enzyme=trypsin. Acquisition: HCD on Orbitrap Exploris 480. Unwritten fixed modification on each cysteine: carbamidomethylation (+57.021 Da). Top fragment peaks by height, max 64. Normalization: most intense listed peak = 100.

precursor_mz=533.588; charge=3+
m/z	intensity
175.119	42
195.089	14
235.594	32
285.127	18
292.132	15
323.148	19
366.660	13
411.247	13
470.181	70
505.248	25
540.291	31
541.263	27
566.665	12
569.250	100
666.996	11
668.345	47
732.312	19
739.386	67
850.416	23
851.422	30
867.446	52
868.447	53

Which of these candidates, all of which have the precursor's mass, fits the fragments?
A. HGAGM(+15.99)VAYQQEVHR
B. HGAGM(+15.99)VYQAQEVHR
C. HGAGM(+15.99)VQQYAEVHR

B, HGAGM(+15.99)VYQAQEVHR. b and y ions that find a matching peak: 10 for A, 14 for B and 9 for C.

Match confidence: firm, 99%
Annotation: 569.25 is b6, 470.18 is b5, 739.39 is y6, 868.45 is y7 13C, 867.45 is y7, 668.35 is y5, 175.12 is y1, 235.59 is b5^2, 540.29 is y4, 505.25 is b6-CH4SO, 850.42 is y7-NH3, 323.15 is b4, 732.31 is b7, 285.13 is b6^2, 195.09 is b2, 366.66 is b7^2, 411.25 is y3